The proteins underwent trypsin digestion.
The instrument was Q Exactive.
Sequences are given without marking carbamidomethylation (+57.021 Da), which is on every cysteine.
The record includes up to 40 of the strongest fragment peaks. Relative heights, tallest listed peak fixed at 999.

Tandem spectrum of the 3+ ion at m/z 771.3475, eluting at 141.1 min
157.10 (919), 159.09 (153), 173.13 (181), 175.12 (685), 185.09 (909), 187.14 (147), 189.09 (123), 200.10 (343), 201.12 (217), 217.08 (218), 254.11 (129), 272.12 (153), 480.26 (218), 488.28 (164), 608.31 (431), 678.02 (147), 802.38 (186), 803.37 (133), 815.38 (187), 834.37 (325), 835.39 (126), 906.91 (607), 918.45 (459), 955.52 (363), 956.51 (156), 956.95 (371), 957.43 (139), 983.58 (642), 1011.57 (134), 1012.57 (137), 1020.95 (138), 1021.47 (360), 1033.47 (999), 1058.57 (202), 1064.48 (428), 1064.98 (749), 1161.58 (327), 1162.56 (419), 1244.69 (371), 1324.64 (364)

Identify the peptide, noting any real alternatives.
SPSEVTEEEYKDFYQSAFR
Confidence: 0.99

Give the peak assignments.
- 157.10: a2
- 173.13: VT-CO internal
- 175.12: y1
- 185.09: b2
- 189.09: SE-CO internal
- 201.12: VT internal
- 217.08: SE internal
- 254.11: b3-H2O
- 272.12: b3
- 480.26: y4
- 608.31: y5
- 906.91: y14^2+
- 918.45: y7
- 1033.47: y8
- 1064.48: y17^2+
- 1064.98: y17^2+ 13C
- 1324.64: y10

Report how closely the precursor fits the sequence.
Since the calculated m/z is 771.3500, the error works out to -3.2 ppm.

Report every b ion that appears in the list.
b2 and b3.